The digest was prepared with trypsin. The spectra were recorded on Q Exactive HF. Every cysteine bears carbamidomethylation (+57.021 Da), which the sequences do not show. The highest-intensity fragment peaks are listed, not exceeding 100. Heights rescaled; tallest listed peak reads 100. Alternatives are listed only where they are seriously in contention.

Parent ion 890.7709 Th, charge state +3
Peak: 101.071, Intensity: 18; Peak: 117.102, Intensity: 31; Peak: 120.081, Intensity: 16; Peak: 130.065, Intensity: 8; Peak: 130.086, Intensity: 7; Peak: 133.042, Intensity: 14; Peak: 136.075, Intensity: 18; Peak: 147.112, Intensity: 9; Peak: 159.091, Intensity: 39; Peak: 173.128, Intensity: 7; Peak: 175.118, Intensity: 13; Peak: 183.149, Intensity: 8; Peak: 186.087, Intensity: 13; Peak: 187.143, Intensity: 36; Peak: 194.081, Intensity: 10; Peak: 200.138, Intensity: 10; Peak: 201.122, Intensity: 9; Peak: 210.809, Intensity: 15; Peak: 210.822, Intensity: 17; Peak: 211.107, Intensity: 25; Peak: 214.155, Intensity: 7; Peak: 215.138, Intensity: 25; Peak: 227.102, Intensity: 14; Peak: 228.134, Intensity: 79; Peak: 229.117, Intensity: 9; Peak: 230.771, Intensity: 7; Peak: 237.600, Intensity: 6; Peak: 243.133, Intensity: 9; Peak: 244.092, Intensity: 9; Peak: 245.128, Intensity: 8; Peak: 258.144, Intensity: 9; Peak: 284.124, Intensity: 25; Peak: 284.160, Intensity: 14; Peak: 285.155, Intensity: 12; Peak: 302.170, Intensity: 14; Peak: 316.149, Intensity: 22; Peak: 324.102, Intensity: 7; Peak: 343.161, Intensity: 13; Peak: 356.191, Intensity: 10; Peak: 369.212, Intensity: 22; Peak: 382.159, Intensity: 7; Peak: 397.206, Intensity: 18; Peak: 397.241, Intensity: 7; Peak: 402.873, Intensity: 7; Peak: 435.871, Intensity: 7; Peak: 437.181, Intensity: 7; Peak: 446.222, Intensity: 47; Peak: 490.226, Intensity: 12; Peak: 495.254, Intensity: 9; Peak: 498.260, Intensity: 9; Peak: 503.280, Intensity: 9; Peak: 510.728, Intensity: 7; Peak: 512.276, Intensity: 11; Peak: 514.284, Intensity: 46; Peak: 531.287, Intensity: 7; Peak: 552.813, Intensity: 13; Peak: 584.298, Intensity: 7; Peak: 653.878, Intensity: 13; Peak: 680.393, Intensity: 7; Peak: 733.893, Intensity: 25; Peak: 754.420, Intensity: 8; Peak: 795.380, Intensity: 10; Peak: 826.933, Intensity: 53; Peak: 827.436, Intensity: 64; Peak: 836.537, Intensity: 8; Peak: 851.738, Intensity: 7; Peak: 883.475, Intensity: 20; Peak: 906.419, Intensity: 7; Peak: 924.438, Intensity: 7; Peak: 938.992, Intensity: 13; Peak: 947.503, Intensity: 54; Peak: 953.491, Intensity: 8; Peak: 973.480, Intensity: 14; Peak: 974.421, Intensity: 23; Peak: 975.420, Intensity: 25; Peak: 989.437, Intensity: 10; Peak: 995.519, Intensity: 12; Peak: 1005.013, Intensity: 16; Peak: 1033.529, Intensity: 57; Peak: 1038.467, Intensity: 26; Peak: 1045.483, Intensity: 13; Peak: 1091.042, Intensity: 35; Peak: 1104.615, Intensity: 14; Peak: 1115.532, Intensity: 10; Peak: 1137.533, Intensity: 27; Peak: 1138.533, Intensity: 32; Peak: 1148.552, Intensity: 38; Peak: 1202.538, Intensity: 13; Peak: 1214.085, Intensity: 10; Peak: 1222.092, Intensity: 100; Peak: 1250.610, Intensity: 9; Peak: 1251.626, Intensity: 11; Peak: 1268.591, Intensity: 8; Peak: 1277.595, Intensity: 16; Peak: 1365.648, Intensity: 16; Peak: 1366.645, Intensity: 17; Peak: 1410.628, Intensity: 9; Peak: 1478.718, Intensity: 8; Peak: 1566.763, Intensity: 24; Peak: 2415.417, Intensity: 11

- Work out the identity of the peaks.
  {"175.12": "y1", "836.54": "y7", "653.88": "y11^2", "733.89": "y12^2", "826.93": "y13^2", "883.48": "y14^2", "947.50": "y15^2", "1005.01": "y16^2", "1033.53": "y17^2", "1091.04": "y18^2", "1148.55": "y19^2", "1222.09": "y20^2", "228.13": "b2", "490.23": "b4", "938.99": "y15-NH3^2", "1277.60": "y21-NH3^2", "211.11": "b2-NH3", "200.14": "a2", "343.16": "int(NEV)", "101.07": "imm. Q", "120.08": "imm. F", "133.04": "imm. C(cam)", "159.09": "imm. W", "827.44": "y13^2 isotope"}

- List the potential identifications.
  VQFDDGDQIWCNLNEVRPVPLR
Chance of being right: 0.99